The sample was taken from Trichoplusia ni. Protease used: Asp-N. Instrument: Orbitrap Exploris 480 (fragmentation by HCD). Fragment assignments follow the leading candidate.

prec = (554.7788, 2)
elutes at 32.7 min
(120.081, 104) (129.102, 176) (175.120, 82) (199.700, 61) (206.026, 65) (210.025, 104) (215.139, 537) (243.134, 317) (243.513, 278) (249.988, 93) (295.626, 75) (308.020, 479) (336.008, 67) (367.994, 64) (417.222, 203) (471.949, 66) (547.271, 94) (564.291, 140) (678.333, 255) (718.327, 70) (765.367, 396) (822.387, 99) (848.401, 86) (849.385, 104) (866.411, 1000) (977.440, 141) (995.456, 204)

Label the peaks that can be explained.
175.120 → y1 +R
417.222 → y3 +QN
564.291 → y4 +F
678.333 → y5 +N
765.367 → y6 +S
866.411 → y7 +T
995.456 → y8 +E
243.134 → b2 +LE
848.401 → y7-H2O
849.385 → y7-NH3
977.440 → y8-H2O
215.139 → a2
120.081 → imm F

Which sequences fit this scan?
* LETSNFQNR (0.90)

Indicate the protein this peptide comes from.
Proteasome activator complex subunit 3 isoform X1 (LOC113498463, A0A7E5W0X8), residues 44 to 52.

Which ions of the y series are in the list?
y1, y3, y4, y5, y6, y7 and y8.

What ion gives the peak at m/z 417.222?
The ion at m/z 417.222 is y3, corresponding to the last 3 residues (QNR), charge 1+.

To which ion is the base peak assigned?
The annotation at m/z 866.411 is y7, which stands for the last 7 residues (TSNFQNR), charge 1+.